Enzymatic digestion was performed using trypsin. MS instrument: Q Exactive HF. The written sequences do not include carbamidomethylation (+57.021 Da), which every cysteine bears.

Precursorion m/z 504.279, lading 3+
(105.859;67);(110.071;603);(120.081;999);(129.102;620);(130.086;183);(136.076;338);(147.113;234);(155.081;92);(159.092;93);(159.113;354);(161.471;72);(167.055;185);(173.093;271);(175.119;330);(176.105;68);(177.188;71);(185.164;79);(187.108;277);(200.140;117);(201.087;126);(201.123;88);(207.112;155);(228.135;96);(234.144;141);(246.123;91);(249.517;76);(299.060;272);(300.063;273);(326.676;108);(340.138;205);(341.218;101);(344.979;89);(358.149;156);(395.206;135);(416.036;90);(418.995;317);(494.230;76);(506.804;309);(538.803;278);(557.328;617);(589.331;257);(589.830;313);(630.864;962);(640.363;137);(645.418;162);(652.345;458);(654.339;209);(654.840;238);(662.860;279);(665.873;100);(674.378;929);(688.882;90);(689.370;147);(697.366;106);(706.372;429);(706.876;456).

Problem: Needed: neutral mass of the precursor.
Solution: 1509.815 Da, which is the difference m/z − 1.00728 multiplied by 3.

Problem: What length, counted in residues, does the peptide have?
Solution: Number of residues: 13.

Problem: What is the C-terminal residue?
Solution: R, arginine.

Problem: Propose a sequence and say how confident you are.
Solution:
1) VSFTGAM(+15.99)RPFLIR (confidence 99%)

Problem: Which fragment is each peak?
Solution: 120.08 imm. F, 159.11 a2+, 175.12 y1+, 187.11 b2+, 506.80 y9-CH4SO++, 538.80 y9++, 557.33 y10-CH4SO++, 589.33 y10++, 589.83 y10++ M+1, 630.86 y11-CH4SO++, 645.42 y5+, 654.34 y11-NH3++, 654.84 y11-NH3++ M+1, 662.86 y11++, 674.38 y12-CH4SO++, 697.37 y12-H2O++, 706.37 y12++, 706.88 y12++ M+1

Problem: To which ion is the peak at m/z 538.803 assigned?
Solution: m/z 538.803 = y9++; the last 9 residues (GAMRPFLIR), charge 2+.

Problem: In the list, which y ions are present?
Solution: y1, y5, y9, y10, y11 and y12.